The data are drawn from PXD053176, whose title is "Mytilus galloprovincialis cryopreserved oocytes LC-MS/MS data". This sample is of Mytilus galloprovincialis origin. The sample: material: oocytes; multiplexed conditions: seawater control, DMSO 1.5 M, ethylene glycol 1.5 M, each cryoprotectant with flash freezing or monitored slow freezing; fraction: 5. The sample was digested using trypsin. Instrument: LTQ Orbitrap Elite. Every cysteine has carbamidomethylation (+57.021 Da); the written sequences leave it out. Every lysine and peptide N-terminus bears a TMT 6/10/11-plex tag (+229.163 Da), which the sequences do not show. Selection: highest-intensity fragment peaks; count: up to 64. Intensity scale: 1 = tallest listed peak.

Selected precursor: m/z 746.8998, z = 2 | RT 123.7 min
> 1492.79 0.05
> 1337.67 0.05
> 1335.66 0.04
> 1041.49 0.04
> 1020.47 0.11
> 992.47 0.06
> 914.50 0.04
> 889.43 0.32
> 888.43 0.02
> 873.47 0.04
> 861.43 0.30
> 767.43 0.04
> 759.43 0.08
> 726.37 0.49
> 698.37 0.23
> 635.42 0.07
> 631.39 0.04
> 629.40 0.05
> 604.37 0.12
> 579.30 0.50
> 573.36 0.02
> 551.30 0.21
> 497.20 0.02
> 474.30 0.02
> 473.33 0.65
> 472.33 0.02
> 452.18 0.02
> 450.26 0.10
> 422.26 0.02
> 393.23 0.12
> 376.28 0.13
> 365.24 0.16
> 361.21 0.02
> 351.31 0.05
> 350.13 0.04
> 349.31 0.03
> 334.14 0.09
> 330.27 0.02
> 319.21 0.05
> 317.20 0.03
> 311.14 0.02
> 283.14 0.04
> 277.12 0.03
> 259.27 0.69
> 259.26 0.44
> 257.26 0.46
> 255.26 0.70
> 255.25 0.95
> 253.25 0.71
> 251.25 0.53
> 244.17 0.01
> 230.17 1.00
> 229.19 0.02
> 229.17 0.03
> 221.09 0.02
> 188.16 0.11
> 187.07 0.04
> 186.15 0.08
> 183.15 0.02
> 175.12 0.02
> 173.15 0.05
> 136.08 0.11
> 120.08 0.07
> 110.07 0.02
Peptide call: YGEFYMPK (prob. 99%)
PTMs: only the fixed ones
Chemical formula: C66[13C]8H107N11[15N]2O17S
Matched intensity: 46%
From protein: Vitellogenin (MGAL_10B083961, A0A8B6F3S5)
Residues: 2176-2183
Measured neutral mass: 1491.785 Da
Assignments:
mz,ion
376.28,y1
473.33,y2
604.37,y3
767.43,y4
914.50,y5
393.23,b1
450.26,b2
579.30,b3
726.37,b4
889.43,b5
1020.47,b6
365.24,a1
422.26,a2
551.30,a3
698.37,a4
861.43,a5
992.47,a6
1492.79,prec
334.14,internal GEF
497.20,internal GEFY
120.08,imm. F
136.08,imm. Y
230.17,intact tag